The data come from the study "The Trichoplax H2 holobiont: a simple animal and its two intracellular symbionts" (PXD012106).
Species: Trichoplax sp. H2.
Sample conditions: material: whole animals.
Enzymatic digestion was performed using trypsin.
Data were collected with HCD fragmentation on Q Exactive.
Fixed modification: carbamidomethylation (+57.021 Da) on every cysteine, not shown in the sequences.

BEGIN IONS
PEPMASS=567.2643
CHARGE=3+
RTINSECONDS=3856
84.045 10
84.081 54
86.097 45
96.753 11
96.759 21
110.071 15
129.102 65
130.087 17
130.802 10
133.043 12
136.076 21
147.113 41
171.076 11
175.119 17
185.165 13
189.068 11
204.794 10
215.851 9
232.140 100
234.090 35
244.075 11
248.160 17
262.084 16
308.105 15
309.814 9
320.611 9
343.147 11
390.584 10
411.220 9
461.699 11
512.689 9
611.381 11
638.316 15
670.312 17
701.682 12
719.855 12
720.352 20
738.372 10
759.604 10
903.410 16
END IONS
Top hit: CTVTGGPRPDM(ox)TYTK [0.90]
Mods: oxidation on M11
Precursor error: +0.3 ppm
Intensity explained: 48%
Neutral mass: 1698.771 Da
Order not shown by the fragments: C1-T2, T4-T12
Matched peaks:
y1 147.113
y2 248.160
y3 411.220
y12^2 670.312
y13^2 719.855
b2 262.084
y1-H2O 129.102
y1-NH3 130.087
y12-CH4SO^2 638.316
b2-H2O 244.075
b3-H2O 343.147
a1 133.043
a2 234.090
imm K-NH3 84.081
imm Y 136.076
y13^2 13C 720.352